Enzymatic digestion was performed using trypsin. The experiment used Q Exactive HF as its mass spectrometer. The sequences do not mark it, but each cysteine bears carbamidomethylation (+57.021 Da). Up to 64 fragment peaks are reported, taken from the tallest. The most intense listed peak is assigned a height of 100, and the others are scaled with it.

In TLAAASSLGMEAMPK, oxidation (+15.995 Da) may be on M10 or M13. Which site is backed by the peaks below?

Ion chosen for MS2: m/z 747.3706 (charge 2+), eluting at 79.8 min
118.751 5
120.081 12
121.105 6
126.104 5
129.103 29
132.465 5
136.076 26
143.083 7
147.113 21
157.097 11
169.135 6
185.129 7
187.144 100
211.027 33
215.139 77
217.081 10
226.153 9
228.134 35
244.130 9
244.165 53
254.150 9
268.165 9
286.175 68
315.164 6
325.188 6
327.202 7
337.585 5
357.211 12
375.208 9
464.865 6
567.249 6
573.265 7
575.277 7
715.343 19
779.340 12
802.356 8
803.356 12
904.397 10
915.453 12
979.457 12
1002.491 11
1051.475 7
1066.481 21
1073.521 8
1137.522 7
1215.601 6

Checked against y3 at 375.208 and y5 at 575.277: M10 fits, no fit for M13. The modification is on M10: TLAAASSLGM(ox)EAMPK.

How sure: 0.95
Ion assignments: {"147.113": "y1", "244.165": "y2", "375.208": "y3", "575.277": "y5", "779.340": "y7", "979.457": "y9", "1066.481": "y10", "1137.522": "y11", "215.139": "b2", "286.175": "b3", "357.211": "b4", "129.103": "y1-H2O", "226.153": "y2-H2O", "715.343": "y7-CH4SO", "915.453": "y9-CH4SO", "1002.491": "y10-CH4SO", "1073.521": "y11-CH4SO", "1215.601": "y13-CH4SO", "268.165": "b3-H2O", "187.144": "a2", "143.083": "AA internal", "185.129": "LA internal", "327.202": "LAAA internal"}